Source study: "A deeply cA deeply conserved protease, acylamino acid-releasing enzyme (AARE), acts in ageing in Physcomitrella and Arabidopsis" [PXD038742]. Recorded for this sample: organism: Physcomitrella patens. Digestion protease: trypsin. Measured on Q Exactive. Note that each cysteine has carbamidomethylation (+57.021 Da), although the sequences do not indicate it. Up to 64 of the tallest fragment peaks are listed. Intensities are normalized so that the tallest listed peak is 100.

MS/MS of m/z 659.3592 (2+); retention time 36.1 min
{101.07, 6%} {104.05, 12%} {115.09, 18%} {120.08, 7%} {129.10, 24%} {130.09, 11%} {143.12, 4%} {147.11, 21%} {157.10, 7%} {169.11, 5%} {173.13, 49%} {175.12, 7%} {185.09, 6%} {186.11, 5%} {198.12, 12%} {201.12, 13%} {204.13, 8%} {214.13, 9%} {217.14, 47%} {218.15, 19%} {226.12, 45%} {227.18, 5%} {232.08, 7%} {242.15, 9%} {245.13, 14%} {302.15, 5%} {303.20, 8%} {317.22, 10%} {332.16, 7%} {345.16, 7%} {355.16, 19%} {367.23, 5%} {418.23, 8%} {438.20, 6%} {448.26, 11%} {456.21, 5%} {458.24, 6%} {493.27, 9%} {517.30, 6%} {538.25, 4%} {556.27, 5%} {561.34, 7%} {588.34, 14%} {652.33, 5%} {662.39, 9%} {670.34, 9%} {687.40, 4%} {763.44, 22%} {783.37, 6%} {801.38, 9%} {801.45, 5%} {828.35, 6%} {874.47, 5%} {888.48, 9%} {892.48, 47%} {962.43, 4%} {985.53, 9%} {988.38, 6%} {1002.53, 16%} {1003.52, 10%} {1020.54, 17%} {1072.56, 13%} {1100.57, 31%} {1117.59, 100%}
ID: SLPQETTLMVAK (prob. 99%)
Chemical formula: C57H100N14O19S | Calculated mass: 1316.7010 Da | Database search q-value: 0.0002 | Precursor neutral mass: 1316.704 Da | Residues the ladder does not order: S1-L2
Fragment matches: 1117.59 = y(10), 173.13 = a(2), 892.48 = y(8), 226.12 = int(PQ), 1100.57 = b(10), 129.10 = y(1)-H2O, 763.44 = y(7), 147.11 = y(1), 218.15 = y(2), 355.16 = int(PQE), 1020.54 = y(9), 1002.53 = y(9)-H2O, 201.12 = b(2), 198.12 = int(PQ-CO), 104.05 = immonium M, 130.09 = y(1)-NH3, 448.26 = y(4), 317.22 = y(3), 1003.52 = y(9)-NH3, 670.34 = int(PQETTL), 662.39 = y(6), 561.34 = y(5), 101.07 = immonium Q, 456.21 = int(PQET), 874.47 = y(8)-H2O, 538.25 = b(5)-NH3
Probable co-eluting peptide: MISPSNVAVDVGK (2+, m/z 658.85): 204.13 = y(2), 245.13 = b(2), 303.20 = y(3), 332.16 = b(3), 418.23 = y(4), 517.30 = y(5), 588.34 = y(6), 687.40 = y(7), 801.45 = y(8), 888.48 = y(9), 985.53 = y(10), 1072.56 = y(11)